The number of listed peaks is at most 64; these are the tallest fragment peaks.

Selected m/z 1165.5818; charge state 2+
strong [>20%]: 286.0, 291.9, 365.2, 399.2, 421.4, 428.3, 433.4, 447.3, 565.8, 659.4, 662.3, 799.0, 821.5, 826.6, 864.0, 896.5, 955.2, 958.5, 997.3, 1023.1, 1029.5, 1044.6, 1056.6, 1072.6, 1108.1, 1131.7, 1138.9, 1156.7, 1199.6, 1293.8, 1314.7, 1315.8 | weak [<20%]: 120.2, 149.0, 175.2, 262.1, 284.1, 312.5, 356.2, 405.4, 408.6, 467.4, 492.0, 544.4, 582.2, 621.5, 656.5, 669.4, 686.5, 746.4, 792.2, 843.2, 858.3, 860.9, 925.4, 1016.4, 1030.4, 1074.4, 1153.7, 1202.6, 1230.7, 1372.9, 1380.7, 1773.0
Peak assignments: 175.2 y1 | 958.5 y8 | 1029.5 y9 | 1199.6 y11 | 1314.7 y12 | 1023.1 y18^2 | 1072.6 y19^2 | 286.0 b3 | 399.2 b4 | 659.4 b6 | 1016.4 b9 | 1131.7 b10 | 1202.6 b11 | 1372.9 b13 | 356.2 y3-18 | 746.4 y6 or a7 | 1156.7 precursor-18^2 | 120.2 immonium F | 1030.4 y9+i | 1315.8 y12+i
Proposed sequence: ADVIFLDLEDAVAPDDKEQAR [99%]
Formula: C101H160N26O37
Error: +2.3 ppm
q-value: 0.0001
Protein: CoA ester lyase (mclA, P71503)
Location: 36-56
Residues the ladder does not order: A1-D2, F5-L6, D7-E9, P14-A20

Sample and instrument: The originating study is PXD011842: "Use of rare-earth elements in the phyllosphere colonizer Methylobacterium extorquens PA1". The sample material stems from Methylorubrum extorquens PA1. Conditions of this sample: strain: PA1; material: bacterial cells; setting: in planta (Arabidopsis thaliana phyllosphere). Proteins were cut into peptides with trypsin. The fragmentation method was HCD, and the measurements were made on Orbitrap Fusion. Fragment m/z values are accurate only to about 0.5.